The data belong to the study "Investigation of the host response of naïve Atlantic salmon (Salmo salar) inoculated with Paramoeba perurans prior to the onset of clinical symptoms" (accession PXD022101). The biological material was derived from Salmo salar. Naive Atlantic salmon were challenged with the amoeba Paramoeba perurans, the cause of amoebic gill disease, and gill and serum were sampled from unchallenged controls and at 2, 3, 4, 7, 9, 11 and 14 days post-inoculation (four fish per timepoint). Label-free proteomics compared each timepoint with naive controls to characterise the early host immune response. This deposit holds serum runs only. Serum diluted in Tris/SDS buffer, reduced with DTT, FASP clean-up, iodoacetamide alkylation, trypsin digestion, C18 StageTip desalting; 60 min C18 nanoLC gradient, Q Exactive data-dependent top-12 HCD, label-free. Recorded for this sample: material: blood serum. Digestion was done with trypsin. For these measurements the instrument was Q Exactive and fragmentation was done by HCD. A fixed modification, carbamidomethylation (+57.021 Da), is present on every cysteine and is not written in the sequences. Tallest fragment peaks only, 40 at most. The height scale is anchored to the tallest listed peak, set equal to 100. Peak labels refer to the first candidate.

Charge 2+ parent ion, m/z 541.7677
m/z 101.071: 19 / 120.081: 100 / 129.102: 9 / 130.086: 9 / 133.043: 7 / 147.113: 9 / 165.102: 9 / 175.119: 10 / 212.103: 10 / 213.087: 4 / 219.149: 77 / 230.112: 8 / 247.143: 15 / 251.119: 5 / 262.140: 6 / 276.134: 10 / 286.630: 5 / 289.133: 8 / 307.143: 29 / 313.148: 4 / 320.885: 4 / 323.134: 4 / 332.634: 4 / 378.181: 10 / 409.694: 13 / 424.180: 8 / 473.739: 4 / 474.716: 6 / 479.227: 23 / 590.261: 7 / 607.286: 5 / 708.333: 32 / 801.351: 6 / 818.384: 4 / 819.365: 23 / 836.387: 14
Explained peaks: 101.071 is Imm-Q, 120.081 is Imm-F, 129.102 is y1-H2O+, 130.086 is y1-NH3+, 133.043 is Imm-C(cam), 147.113 is y1+, 212.103 is int(QT-H2O), 219.149 is a2+, 230.112 is int(QT), 247.143 is b2+, 276.134 is int(FQ), 289.133 is y2-H2O+, 307.143 is y2+, 378.181 is y3+, 409.694 is y7-H2O++, 479.227 is y4+, 590.261 is y5-NH3+, 607.286 is y5+, 708.333 is y6+, 818.384 is y7-H2O+, 819.365 is y7-NH3+, 836.387 is y7+
Peptide matches:
  VFQTQTACK, probability 99%
Matched intensity: 85%; Bond coverage: 7 of 8; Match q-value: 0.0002; From protein: Apolipoprotein M (apom, A0A1S3NZG5); Position in protein: 169-177; Protein's organism: Salmo salar